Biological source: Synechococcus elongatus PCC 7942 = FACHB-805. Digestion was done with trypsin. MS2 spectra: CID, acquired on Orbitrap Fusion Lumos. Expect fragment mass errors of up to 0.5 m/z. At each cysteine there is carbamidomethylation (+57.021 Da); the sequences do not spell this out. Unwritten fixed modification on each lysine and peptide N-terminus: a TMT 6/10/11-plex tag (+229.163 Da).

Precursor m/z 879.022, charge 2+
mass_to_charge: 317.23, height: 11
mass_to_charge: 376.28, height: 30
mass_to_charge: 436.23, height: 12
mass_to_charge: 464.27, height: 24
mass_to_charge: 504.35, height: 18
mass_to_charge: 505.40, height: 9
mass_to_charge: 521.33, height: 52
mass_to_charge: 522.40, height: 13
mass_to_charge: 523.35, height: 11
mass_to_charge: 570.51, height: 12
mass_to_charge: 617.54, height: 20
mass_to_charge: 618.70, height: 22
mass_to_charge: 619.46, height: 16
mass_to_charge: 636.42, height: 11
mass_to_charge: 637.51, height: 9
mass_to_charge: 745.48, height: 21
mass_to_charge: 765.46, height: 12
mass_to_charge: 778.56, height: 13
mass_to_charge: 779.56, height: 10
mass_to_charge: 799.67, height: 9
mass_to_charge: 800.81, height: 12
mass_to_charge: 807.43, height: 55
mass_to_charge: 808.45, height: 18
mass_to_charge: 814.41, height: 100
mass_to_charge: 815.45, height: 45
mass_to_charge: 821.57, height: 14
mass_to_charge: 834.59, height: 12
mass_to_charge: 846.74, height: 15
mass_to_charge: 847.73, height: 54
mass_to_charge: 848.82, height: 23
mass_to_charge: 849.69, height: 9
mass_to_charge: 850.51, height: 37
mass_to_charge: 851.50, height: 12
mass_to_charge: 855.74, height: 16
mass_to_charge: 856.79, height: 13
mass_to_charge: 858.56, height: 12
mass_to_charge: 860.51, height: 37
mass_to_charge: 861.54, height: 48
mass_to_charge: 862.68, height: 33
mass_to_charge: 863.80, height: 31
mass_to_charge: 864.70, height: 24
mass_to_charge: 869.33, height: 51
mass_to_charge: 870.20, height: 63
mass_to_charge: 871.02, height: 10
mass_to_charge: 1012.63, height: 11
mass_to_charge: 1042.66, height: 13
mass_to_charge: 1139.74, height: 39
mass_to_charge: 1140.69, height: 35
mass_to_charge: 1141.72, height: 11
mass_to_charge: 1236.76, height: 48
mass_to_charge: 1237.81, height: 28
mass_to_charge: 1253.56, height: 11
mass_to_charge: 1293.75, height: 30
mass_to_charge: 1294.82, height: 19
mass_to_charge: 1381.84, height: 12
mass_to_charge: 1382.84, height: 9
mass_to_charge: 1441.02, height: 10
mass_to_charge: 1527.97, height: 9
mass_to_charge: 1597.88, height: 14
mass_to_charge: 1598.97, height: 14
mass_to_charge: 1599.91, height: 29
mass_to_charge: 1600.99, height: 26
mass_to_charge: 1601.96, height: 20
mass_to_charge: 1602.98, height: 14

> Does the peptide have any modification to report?
No, there is none to report.

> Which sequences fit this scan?
SFGPPPSLQLQK
Probability correct: 0.99
Also possible: -

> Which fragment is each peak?
b1 317.23, y1 376.28, a2 436.23, b2 464.27, y2 504.35, b3 521.33, b3 M+1 522.40, y8^2+ 570.51, y3 617.54, y4 745.48, y5 858.56, prec-H2O^2+ 870.20, b8 1012.63, y7 1042.66, y8 1139.74, y9 1236.76, y9 M+1 1237.81, y10 1293.75, y10 M+1 1294.82, b11 1381.84, b11 M+1 1382.84

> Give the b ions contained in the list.
b1, b2, b3, b8 and b11.

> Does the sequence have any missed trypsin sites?
The peptide contains none.

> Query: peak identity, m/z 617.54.
m/z 617.54 represents y3, namely the last 3 residues (LQK), charge 1+.

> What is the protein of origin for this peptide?
Putative nickel insertion protein (Synpcc7942_2351, Q31KN8), residues 208 to 219 (not unique: other genes encoding it, 1).